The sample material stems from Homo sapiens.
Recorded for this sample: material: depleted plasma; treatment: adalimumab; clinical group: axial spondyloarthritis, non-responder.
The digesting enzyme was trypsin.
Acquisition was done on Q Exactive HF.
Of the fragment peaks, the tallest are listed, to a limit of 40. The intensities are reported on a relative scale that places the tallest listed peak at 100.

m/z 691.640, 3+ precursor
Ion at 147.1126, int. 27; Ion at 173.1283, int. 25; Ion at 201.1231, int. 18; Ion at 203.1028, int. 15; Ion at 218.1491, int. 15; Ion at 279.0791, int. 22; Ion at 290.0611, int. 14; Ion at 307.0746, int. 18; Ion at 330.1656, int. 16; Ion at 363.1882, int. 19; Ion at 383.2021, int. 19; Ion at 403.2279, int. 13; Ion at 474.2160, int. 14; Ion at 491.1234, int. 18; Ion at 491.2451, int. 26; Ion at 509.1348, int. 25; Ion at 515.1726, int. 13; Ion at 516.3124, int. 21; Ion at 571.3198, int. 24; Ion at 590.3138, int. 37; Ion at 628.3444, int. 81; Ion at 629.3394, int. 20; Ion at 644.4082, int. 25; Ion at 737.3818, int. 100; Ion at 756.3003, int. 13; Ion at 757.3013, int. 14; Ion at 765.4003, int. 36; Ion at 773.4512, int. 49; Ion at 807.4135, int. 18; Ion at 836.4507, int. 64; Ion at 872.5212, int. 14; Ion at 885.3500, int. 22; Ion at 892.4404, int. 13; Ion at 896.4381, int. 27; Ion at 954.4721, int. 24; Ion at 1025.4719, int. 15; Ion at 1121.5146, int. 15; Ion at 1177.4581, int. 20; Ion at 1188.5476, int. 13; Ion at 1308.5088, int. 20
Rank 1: M(ox)C(cam)PQLQ(-nh3)QYEMHGPEGLR
Probability: 20%
Close rivals: M(ox)C(cam)PQ(-nh3)LQQYEMHGPEGLR 10%; M(ox)C(cam)PQLQQ(-nh3)YEMHGPEGLR 5%
The peaks do not settle the modification site.
Observed mass: 2071.898 Da
Interpreted peaks (best match): 290.06 b2-H2O | 383.20 y7++ | 515.17 b4-H2O | 571.32 y5 | 628.34 y6 | 757.30 b6 | 765.40 y7 | 885.35 b7 | 896.44 y8 | 1025.47 y9 | 1177.46 b9 | 1188.55 y10 | 1308.51 b10